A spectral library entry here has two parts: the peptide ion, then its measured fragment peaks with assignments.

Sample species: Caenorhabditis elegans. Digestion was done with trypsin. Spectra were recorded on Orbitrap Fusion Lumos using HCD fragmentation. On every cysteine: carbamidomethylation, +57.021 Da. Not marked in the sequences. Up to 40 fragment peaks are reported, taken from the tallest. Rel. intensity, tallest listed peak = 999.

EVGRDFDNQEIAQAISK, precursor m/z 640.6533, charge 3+
147.113 ... 108 "y1"
173.129 ... 128
183.113 ... 245
187.145 ... 115
200.104 ... 112 "internal AQ"
201.124 ... 364 "a2"
211.107 ... 115 "b2-H2O"
215.139 ... 128
234.145 ... 259 "y2"
249.100 ... 109
271.141 ... 224 "internal AQA"
347.230 ... 122 "y3"
384.227 ... 155 "internal IAQA"
418.268 ... 254 "y4"
424.229 ... 132 "b4-H2O"
522.731 ... 120
531.238 ... 114 "b9^2"
539.258 ... 253 "b5-H2O"
546.329 ... 233 "y5"
591.250 ... 109
617.364 ... 999 "y6"
686.329 ... 362 "b6-H2O"
730.447 ... 807 "y7"
801.353 ... 375 "b7-H2O"
817.366 ... 186
819.368 ... 297 "b7"
837.904 ... 127 "y15-NH3^2"
846.425 ... 185 "y15^2"
846.923 ... 214 "y15^2 M+1"
859.490 ... 423 "y8"
915.396 ... 188 "b8-H2O"
916.386 ... 161 "b8-NH3"
933.409 ... 328 "b8"
952.519 ... 135
970.530 ... 119 "y9-NH3"
1043.456 ... 155 "b9-H2O"
1061.478 ... 134 "b9"
1109.534 ... 166
1173.492 ... 142 "b10-NH3"
1190.508 ... 263 "b10"
Confidence in the match: 0.99

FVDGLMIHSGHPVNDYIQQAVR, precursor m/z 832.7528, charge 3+
120.081 ... 275 "F immonium"
175.119 ... 86 "y1"
178.252 ... 125
219.150 ... 617 "a2"
244.167 ... 144
247.145 ... 161 "b2"
258.110 ... 165
286.141 ... 230 "internal DGL"
353.184 ... 96
433.210 ... 86
504.282 ... 138 "a5"
532.282 ... 92 "b5"
601.342 ... 146 "y5"
714.427 ... 108 "y6"
740.360 ... 89 "y13-NH3^2"
792.411 ... 155 "y14^2"
792.896 ... 87
851.923 ... 87 "y15-H2O^2"
860.933 ... 366 "y15^2"
877.492 ... 301 "y7"
917.473 ... 264 "y16^2"
920.439 ... 109
948.438 ... 200
982.996 ... 394 "y17^2"
992.513 ... 155 "y8"
1068.054 ... 210 "y19^2"
1106.563 ... 496 "y9"
1116.557 ... 134 "y20-H2O^2"
1117.040 ... 98 "y20-NH3^2"
1125.562 ... 606 "y20^2"
1180.556 ... 161
1194.580 ... 111 "b11"
1205.626 ... 120 "y10"
1302.679 ... 999 "y11"
1421.751 ... 135 "y12-H2O"
1439.756 ... 108 "y12"
1496.774 ... 87 "y13"
1497.731 ... 111
1583.778 ... 147 "y14"
1720.855 ... 92 "y15"
Confidence in the match: 0.99

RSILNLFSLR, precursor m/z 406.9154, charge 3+
120.081 ... 366 "F immonium"
129.103 ... 184
130.087 ... 68
147.113 ... 164
158.093 ... 68 "y1-NH3"
173.129 ... 179 "internal SI-CO"
175.120 ... 357 "y1"
178.239 ... 112
178.255 ... 58
183.114 ... 90 "internal SI-H2O"
201.124 ... 58 "internal SI"
214.930 ... 115
215.929 ... 163
233.166 ... 73
233.938 ... 61
243.106 ... 121
244.142 ... 71 "b2"
271.179 ... 96 "y2-NH3"
288.204 ... 134 "y2"
296.199 ... 79
329.232 ... 194 "a3"
340.197 ... 86 "b3-NH3"
343.193 ... 66
357.227 ... 861 "b3"
357.274 ... 63
358.224 ... 151
375.238 ... 917 "y3"
379.111 ... 71
389.197 ... 84
442.318 ... 203 "a4"
470.312 ... 433 "b4"
522.307 ... 919 "y4"
556.361 ... 135 "a5"
584.355 ... 999 "b5"
586.353 ... 67
635.391 ... 208 "y5"
669.443 ... 287 "a6"
680.416 ... 109 "b6-NH3"
697.441 ... 127 "b6"
749.428 ... 82 "y6"
Confidence in the match: 0.99

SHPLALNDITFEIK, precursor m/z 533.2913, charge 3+
120.081 ... 203 "F immonium"
129.103 ... 147 "y1-H2O"
136.076 ... 108
147.114 ... 107 "y1"
175.120 ... 101
178.251 ... 96
183.150 ... 90
187.145 ... 82 "internal IT-CO"
199.182 ... 77
201.124 ... 180
215.140 ... 75 "internal IT"
221.130 ... 112 "internal TF-CO"
225.099 ... 317 "b2"
249.125 ... 155 "internal TF"
260.198 ... 267 "y2"
282.184 ... 195 "internal PLA"
291.048 ... 205
370.216 ... 113
371.232 ... 150 "y3-H2O"
378.169 ... 261 "internal TFE"
389.243 ... 74 "y3"
420.092 ... 207
435.236 ... 134 "b4"
453.208 ... 108
505.279 ... 99
506.275 ... 549 "b5"
524.247 ... 75
536.311 ... 207 "y4"
607.314 ... 86
619.358 ... 252 "b6"
624.338 ... 140 "internal PLALND"
636.348 ... 87
637.359 ... 999 "y5"
669.854 ... 208
679.383 ... 89
750.444 ... 155 "y6"
797.488 ... 81
839.449 ... 92
848.430 ... 336 "b8"
865.469 ... 221 "y7"
Confidence in the match: 0.99

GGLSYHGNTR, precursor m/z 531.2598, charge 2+
113.796 ... 68
120.288 ... 85
121.558 ... 71
145.874 ... 99
178.238 ... 131
223.553 ... 124
228.136 ... 137 "b3"
235.025 ... 114
247.853 ... 115
276.167 ... 116 "y2"
292.651 ... 409 "y5^2"
297.157 ... 193 "b4-H2O"
315.168 ... 171 "b4"
374.184 ... 182 "y6^2"
399.891 ... 114
408.690 ... 141 "y7-H2O^2"
417.699 ... 292 "y7^2"
447.235 ... 715 "y4"
584.295 ... 999 "y5"
747.362 ... 350 "y6"
787.400 ... 128
834.389 ... 509 "y7"
955.706 ... 181
Confidence in the match: 0.99